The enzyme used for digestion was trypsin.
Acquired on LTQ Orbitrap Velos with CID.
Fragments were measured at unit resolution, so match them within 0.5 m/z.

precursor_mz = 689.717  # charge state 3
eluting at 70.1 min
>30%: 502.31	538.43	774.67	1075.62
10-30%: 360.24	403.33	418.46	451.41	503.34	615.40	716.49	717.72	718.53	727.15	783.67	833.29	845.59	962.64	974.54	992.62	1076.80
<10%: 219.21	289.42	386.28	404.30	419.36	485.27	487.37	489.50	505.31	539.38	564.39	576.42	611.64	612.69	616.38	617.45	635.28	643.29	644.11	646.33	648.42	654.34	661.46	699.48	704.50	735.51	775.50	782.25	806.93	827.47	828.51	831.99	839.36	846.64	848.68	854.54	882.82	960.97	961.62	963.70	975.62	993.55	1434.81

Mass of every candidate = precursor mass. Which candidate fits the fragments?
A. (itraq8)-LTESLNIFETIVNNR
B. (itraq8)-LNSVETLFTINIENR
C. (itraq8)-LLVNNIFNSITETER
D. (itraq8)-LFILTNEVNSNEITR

Chosen: A ((itraq8)-LTESLNIFETIVNNR). In terms of matched b and y ions, the counts are 14 for A, 4 for B, 2 for C and 3 for D.

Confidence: almost certain, 99%
Marked peaks:
m/z 502.31: y4
m/z 774.67: b11-18^2+ or y13^2+
m/z 538.43: b7^2+
m/z 1075.62: b7
m/z 962.64: b6
m/z 503.34: y4 isotope
m/z 727.15: b10^2+
m/z 403.33: y3
m/z 845.59: y7
m/z 615.40: y5
m/z 1076.80: b7 isotope
m/z 716.49: y6
m/z 833.29: b12^2+
m/z 783.67: b11^2+
m/z 992.62: y8
m/z 418.46: b1
m/z 963.70: b6 isotope
m/z 648.42: b3
m/z 1434.81: b10-18
m/z 846.64: y7 isotope
m/z 616.38: y5 isotope
m/z 848.68: b5
m/z 735.51: b4
m/z 993.55: y8 isotope
m/z 386.28: y3-17
m/z 404.30: y3 isotope
m/z 419.36: b1 isotope
m/z 699.48: y6-17